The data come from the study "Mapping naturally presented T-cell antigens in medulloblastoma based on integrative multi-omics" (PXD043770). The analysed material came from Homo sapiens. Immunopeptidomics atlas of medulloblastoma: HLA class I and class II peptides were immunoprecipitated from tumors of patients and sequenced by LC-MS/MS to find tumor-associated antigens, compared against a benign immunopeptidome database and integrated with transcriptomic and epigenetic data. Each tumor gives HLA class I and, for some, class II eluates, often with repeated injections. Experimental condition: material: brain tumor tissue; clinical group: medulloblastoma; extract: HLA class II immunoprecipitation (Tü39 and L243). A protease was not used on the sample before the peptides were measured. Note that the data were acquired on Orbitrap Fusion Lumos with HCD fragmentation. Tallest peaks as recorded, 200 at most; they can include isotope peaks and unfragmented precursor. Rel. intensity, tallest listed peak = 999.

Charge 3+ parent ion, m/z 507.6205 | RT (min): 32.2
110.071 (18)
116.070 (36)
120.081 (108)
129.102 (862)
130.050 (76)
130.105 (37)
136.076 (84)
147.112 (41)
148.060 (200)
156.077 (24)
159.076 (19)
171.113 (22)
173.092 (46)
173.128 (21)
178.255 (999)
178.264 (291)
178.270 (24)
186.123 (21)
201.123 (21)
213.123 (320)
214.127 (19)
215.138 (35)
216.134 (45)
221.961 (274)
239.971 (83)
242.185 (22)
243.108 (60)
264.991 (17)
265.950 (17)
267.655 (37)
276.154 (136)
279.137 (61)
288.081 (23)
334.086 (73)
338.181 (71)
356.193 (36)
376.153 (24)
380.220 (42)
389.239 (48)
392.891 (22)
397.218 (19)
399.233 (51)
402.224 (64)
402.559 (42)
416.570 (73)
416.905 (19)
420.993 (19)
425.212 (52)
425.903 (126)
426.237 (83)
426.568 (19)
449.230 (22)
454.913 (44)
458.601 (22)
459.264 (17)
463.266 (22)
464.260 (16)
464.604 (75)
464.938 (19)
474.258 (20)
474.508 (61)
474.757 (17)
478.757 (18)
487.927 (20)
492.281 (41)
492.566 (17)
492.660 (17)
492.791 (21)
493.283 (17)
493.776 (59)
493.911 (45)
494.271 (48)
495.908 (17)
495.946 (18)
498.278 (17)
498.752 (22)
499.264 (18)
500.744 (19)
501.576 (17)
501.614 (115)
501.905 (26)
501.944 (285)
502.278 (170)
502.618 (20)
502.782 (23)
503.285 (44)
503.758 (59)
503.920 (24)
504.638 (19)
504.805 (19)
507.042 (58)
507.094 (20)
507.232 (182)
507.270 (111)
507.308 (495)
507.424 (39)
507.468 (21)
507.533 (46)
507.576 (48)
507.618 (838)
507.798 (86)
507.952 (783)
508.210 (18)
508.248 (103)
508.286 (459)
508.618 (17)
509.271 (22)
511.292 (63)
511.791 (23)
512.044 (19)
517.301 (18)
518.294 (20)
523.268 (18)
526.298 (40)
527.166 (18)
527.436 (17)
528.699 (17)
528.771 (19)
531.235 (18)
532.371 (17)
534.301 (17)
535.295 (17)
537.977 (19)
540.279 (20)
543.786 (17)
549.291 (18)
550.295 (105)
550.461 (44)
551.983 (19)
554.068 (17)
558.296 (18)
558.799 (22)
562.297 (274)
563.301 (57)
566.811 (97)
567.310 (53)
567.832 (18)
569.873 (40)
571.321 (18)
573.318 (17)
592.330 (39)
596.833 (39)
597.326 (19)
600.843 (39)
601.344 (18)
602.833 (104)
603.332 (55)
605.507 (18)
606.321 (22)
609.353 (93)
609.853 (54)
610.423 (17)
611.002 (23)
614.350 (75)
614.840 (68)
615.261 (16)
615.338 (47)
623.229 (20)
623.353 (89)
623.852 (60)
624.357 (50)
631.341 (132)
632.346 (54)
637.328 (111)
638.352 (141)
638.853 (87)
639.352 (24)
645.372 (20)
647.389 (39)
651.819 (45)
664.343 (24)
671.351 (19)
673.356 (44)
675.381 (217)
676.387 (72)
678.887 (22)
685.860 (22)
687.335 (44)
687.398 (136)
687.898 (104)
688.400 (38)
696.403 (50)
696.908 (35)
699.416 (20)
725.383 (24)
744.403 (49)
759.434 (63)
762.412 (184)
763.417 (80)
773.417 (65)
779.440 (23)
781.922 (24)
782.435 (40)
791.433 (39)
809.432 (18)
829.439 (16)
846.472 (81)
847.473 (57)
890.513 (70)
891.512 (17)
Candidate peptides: {"ERLYLSKNQLKE": "99%"}
Modifications: none; Calculated mass: 1519.8358 Da; Explained intensity: 43%; Bonds covered: 10 of 11; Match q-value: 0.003; Species: Homo sapiens; Measured neutral mass: 1519.840 Da
Peaks accounted for: 148.060 is y1, 276.154 is y2, 389.239 is y3, 517.301 is y4, 631.341 is y5, 759.434 is y6, 380.220 is y6^2+, 846.472 is y7, 696.403 is y11^2+, 464.604 is y11^3+, 399.233 is b3, 562.297 is b4, 675.381 is b5, 762.412 is b6, 890.513 is b7, 566.811 is b9^2+, 623.353 is b10^2+, 687.398 is b11^2+, 130.050 is y1-H2O, 829.439 is y7-NH3, 609.353 is y10-H2O^2+, 744.403 is b6-H2O, 493.776 is b8-H2O^2+, 494.271 is b8-NH3^2+, 558.296 is b9-NH3^2+, 614.350 is b10-H2O^2+, 614.840 is b10-NH3^2+, 678.887 is b11-NH3^2+, 534.301 is a4, 647.389 is a5, 501.614 is p-H2O^3+, 501.944 is p-NH3^3+, 507.618 is p^3+, 356.193 is NQL internal, 492.281 is YLSK internal, 136.076 is imm Y, 464.938 is y11^3+ M+1, 502.278 is p-NH3^3+ M+1, 507.952 is p^3+ M+1, 508.286 is p^3+ M+2, 508.618 is p^3+ M+3, 558.799 is b9-NH3^2+ M+1, 563.301 is b4 M+1, 567.310 is b9^2+ M+1, 609.853 is y10-H2O^2+ M+1, 615.338 is b10-NH3^2+ M+1, 623.852 is b10^2+ M+1, 624.357 is b10^2+ M+2, 632.346 is y5 M+1, 676.387 is b5 M+1, 687.898 is b11^2+ M+1, 688.400 is b11^2+ M+2, 696.908 is y11^2+ M+1, 763.417 is b6 M+1, 847.473 is y7 M+1, 891.512 is b7 M+1